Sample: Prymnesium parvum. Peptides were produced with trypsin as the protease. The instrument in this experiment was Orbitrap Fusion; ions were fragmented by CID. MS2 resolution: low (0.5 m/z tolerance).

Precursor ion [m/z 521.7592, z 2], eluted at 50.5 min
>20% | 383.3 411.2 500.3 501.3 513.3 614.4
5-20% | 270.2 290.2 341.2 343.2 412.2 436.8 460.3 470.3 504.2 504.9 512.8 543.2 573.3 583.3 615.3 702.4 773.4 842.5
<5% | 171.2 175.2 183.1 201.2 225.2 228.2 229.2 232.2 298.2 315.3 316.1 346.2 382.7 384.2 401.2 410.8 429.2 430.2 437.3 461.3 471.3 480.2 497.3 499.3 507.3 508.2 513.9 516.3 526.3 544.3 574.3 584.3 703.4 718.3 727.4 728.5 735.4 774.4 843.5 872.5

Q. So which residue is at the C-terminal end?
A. R, arginine.

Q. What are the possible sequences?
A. EADLNPIDR
Estimated probability: 0.99

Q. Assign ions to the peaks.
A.
175.2: y1
183.1: b2-18
201.2: b2
290.2: y2
298.2: b3-18
316.1: b3
411.2: b4-18
412.2: b4-18+i
429.2: b4
500.3: y4
501.3: y4+i
512.8: prec-18(2+)
526.3: b5-17
543.2: b5
544.3: b5+i
614.4: y5
615.3: y5+i
727.4: y6
735.4: b7-18
842.5: y7
843.5: y7+i

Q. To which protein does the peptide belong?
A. Uncharacterized protein (AB1Y20_009391, A0AB34K3Q1), residues 293 to 301 (shared; other genes: 1).